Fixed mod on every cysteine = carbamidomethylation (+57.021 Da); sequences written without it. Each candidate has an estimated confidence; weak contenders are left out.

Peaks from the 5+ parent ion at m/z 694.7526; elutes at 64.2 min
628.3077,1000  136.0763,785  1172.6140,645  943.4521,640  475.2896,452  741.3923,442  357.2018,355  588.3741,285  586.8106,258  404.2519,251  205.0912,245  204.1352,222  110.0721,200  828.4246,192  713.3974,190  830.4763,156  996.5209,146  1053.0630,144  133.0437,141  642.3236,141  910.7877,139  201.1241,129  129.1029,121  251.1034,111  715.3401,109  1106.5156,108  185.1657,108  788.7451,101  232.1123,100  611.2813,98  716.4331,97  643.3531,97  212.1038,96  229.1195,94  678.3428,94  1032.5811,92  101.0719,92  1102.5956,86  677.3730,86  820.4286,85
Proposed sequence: VERENLSDYCVLGQRPMHLPNMNQLASLGK [0.99]
Modified residues: only the fixed ones | Elemental formula: C147H241N45O46S3 | Theoretical neutral mass: 3468.7064 Da | Precursor error: +5.8 ppm | Backbone bonds with an ion: 17 of 29 | From protein: DNA-binding protein SATB2 (SATB2, Q9UPW6) | Species: Homo sapiens | Precursor neutral mass: 3468.727 Da
Peaks accounted for:
Imm-Q: 101.07
Imm-H: 110.07
y1-H2O: 129.10
Imm-C(cam): 133.04
Imm-Y: 136.08
a2: 201.12
y2: 204.14
int PN: 212.10
b2: 229.12
y4: 404.25
y5: 475.29
y11++: 586.81
y6: 588.37
b5-NH3: 611.28
b5: 628.31
y12++: 643.35
a6: 713.40
y7: 716.43
b6: 741.39
y21+++: 788.75
b7: 828.42
y8: 830.48
b8: 943.45
y18++: 996.52
y19++: 1053.06
y20++: 1102.60
b9: 1106.52
y11: 1172.61

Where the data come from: Taxonomy: Homo sapiens. Experimental condition: strain: U2OS; material: cells; method: Q Exactive HF; fraction: F4. Cleavage enzyme: trypsin. The data were collected using HCD fragmentation.